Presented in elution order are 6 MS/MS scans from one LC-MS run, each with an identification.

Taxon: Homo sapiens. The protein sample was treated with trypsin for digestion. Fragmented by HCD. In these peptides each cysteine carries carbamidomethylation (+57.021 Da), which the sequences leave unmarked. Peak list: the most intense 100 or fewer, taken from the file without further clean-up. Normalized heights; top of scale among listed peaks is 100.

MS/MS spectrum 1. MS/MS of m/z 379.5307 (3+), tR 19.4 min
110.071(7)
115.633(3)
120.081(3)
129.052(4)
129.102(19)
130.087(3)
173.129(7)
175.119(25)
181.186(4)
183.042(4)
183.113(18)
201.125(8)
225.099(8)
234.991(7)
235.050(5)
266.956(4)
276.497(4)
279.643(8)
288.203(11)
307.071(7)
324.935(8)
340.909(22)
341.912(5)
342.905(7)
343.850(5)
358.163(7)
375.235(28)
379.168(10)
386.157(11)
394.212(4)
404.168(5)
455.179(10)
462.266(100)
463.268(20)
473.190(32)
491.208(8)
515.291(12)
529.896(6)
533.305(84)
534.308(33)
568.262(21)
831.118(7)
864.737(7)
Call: [Acetyl]-SHHSLASSLR (0.99)
Modified residues: acetylation on the N-terminus; Bond coverage: 6 of 9; Species: Homo sapiens; Neutral mass: 1135.570 Da
Matched peaks:
  462.27 y4
  533.31 y5
  534.31 y5 M+1
  473.19 b4-H2O
  375.24 y3
  175.12 y1
  463.27 y4 M+1
  183.11 internal-SL-H2O
  515.29 y5-H2O
  386.16 b3-H2O
  288.20 y2
  225.10 internal-HS
  201.13 internal-SL
  110.07 H immonium
  173.13 internal-SL-CO
  404.17 b3

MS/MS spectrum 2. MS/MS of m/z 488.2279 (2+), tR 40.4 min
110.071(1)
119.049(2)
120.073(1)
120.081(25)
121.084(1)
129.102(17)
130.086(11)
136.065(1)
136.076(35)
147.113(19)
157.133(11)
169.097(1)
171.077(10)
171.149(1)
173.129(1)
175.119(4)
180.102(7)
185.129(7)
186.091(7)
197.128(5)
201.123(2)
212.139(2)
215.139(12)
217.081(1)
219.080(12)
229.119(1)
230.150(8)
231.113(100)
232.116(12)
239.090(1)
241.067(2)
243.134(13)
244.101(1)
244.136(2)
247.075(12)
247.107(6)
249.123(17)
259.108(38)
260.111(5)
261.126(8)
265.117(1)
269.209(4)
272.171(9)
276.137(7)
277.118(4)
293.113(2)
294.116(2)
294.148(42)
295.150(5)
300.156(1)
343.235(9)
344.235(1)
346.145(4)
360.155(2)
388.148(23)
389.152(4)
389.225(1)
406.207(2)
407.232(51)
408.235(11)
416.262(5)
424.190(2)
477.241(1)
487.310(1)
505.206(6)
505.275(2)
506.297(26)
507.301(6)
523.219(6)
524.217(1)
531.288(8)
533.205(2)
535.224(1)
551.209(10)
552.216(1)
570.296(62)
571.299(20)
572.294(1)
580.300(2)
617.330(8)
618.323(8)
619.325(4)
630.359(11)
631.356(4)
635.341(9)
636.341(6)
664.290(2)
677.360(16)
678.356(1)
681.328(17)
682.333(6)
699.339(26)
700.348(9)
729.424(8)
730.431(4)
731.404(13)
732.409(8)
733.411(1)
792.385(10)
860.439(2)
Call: EFEYLM[Oxidation]K (0.99)
Modified residues: oxidation on M6; Bond coverage: 5 of 6; Species: Homo sapiens; Neutral mass: 974.441 Da
Matched peaks:
  570.30 y4
  407.23 y3
  294.15 y2
  259.11 b2-H2O
  136.08 Y immonium
  506.30 y4-CH4SO
  699.34 y5
  120.08 F immonium
  388.15 b3-H2O
  571.30 y4 M+1
  147.11 y1
  681.33 y5-H2O
  129.10 y1-H2O
  249.12 a2
  130.09 y1-NH3
  408.24 y3 M+1
  551.21 b4-H2O
  635.34 y5-CH4SO
  343.24 y3-CH4SO
  700.35 y5 M+1
  230.15 y2-CH4SO
  261.13 internal-LM[Oxidation]
  276.14 y2-H2O
  507.30 y4-CH4SO M+1
  636.34 y5-CH4SO M+1
  682.33 y5-H2O M+1
  295.15 y2 M+1
  260.11 b2-H2O M+1
  389.15 b3-H2O M+1
  277.12 b2
  424.19 internal-YLM[Oxidation]
  293.11 internal-EY
  552.22 b4-H2O M+1
  344.24 y3-CH4SO M+1
  121.08 F immonium M+1
  265.12 internal-EY-CO

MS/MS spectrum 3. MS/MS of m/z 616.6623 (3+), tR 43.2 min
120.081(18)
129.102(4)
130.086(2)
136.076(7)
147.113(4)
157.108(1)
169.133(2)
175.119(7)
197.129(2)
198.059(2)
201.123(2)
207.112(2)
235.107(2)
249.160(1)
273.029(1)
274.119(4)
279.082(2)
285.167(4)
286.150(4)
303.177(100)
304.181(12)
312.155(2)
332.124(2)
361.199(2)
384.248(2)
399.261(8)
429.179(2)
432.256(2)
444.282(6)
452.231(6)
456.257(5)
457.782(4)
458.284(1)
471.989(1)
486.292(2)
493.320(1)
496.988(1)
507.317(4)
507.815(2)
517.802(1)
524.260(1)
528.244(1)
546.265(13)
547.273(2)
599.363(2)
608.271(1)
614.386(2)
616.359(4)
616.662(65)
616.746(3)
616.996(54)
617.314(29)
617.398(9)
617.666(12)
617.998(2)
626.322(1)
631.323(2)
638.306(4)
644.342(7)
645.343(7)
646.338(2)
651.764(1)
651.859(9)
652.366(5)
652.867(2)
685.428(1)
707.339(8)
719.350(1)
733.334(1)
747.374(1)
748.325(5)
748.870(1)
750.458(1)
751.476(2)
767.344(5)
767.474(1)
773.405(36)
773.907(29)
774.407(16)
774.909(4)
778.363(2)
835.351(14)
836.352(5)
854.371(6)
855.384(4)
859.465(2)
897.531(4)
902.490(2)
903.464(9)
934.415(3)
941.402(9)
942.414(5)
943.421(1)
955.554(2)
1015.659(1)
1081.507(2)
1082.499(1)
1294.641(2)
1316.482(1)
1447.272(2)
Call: RRLEIVFVSSDQDQR (0.99)
Modified residues: none; Bond coverage: 8 of 14; Species: Homo sapiens; Neutral mass: 1846.965 Da
Matched peaks:
  303.18 y2
  616.66 p+++
  617.00 p+++ M+1
  773.41 b13++
  773.91 b13++ M+1
  120.08 F immonium
  774.41 b13++ M+2
  835.35 y7
  546.27 y4
  304.18 y2 M+1
  651.86 b11++
  175.12 y1
  836.35 y7 M+1
  652.37 b11++ M+1
  748.33 y6
  285.17 y2-H2O
  507.32 b8++
  286.15 y2-NH3
  774.91 b13++ M+3
  897.53 b7-NH3
  457.78 b7++
  934.42 y8
  547.27 y4 M+1
  652.87 b11++ M+2
  507.82 b8++ M+1
  384.25 b6++
  750.46 b6-NH3
  458.28 b7++ M+1
  157.11 b2++

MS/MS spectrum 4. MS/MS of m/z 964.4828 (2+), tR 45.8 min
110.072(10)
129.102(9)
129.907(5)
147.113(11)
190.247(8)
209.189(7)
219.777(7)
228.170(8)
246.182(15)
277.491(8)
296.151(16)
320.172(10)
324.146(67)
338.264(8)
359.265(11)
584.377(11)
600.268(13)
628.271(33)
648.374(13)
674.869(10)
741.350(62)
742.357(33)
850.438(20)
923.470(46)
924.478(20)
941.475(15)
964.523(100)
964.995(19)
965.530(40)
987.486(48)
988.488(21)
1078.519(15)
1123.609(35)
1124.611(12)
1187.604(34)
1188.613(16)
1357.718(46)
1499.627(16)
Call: LDDFHLSIHSDM[Oxidation]AAIVK (0.99)
Modified residues: oxidation on M12; Bond coverage: 8 of 16; Species: Homo sapiens; Neutral mass: 1926.951 Da
Matched peaks:
  741.35 b6
  987.49 y9
  923.47 b8-H2O
  1123.61 y11-CH4SO
  1187.60 y11
  742.36 b6 M+1
  628.27 b5
  988.49 y9 M+1
  924.48 b8-H2O M+1
  850.44 y8
  1188.61 y11 M+1
  941.48 b8
  1078.52 b9
  246.18 y2
  648.37 y6
  1124.61 y11-CH4SO M+1
  147.11 y1
  584.38 y6-CH4SO
  359.27 y3
  110.07 H immonium
  129.10 y1-H2O
  228.17 y2-H2O

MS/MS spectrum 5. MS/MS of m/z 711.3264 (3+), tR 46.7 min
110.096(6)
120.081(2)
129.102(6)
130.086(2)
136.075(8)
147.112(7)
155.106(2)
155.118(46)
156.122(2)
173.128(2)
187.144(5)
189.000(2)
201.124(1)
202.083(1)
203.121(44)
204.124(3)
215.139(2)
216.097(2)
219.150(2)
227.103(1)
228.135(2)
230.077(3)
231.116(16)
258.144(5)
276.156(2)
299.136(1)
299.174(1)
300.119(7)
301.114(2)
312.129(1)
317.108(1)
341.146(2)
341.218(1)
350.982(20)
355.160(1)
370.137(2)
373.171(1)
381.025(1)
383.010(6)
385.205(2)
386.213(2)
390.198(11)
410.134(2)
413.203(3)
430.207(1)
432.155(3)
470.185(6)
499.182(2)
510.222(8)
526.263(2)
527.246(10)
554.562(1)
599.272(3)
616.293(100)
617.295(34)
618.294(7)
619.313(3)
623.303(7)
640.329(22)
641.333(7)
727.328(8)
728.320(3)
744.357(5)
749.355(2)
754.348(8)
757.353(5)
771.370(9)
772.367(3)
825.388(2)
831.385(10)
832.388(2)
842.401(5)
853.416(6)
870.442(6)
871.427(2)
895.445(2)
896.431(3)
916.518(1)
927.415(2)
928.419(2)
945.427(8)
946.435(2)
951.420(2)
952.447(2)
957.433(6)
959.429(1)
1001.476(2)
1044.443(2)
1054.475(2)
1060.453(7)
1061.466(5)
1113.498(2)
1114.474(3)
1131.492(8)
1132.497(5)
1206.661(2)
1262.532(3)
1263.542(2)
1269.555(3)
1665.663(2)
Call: VMPSDLNLMADNSQPENEK (0.99)
Modified residues: none; Bond coverage: 12 of 18; Species: Homo sapiens; Neutral mass: 2130.957 Da
Matched peaks:
  616.29 y5
  203.12 a2
  617.30 y5 M+1
  640.33 internal-PSDLNL
  231.12 b2
  390.20 y3
  831.39 y7
  527.25 internal-PSDLN
  727.33 y6-NH3
  945.43 y8
  1131.49 y10
  1060.45 y9
  300.12 internal-PSD
  618.29 y5 M+2
  641.33 internal-PSDLNL M+1
  147.11 y1
  870.44 b8
  129.10 y1-H2O
  853.42 b8-NH3
  470.19 internal-PENE
  1061.47 y9 M+1
  744.36 y6
  757.35 b7
  258.14 y2-H2O
  1132.50 y10 M+1
  413.20 internal-PSDL
  1114.47 y10-NH3
  230.08 internal-DN
  599.27 y5-NH3
  1262.53 y11
  204.12 a2 M+1
  432.16 internal-MADN
  130.09 y1-NH3
  1263.54 y11 M+1
  946.44 y8 M+1
  216.10 internal-SQ
  301.11 internal-ADN
  228.14 internal-LN
  276.16 y2
  341.15 internal-PEN
  832.39 y7 M+1
  1001.48 b9
  927.42 y8-H2O
  928.42 y8-H2O M+1
  227.10 internal-PE
  317.11 internal-DNS
  341.22 internal-LNL
  373.17 y3-NH3
  355.16 internal-QPE
  202.08 internal-NS

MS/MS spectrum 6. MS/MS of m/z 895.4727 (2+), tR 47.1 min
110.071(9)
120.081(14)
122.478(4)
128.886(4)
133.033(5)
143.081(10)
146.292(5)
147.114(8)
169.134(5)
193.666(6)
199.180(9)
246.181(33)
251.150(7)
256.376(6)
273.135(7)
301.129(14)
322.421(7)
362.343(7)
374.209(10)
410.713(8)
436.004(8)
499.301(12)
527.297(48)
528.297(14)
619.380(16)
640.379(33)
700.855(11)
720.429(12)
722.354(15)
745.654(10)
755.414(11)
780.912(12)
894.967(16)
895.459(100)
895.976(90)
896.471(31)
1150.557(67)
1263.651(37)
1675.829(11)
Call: IIYHLDGQ[Deamidated]ETPYLVK (0.99)
Modified residues: deamidation on Q8; Bond coverage: 8 of 14; Species: Homo sapiens; Neutral mass: 1788.931 Da
Matched peaks:
  1150.56 y10
  527.30 b4
  1263.65 y11
  640.38 b5
  246.18 y2
  619.38 y5
  528.30 b4 M+1
  301.13 internal-YH
  720.43 y6
  499.30 a4
  700.86 y12++
  755.41 b6
  374.21 internal-PYL
  110.07 H immonium
  199.18 a2
  147.11 y1
  273.14 internal-YH-CO
  251.15 internal-HL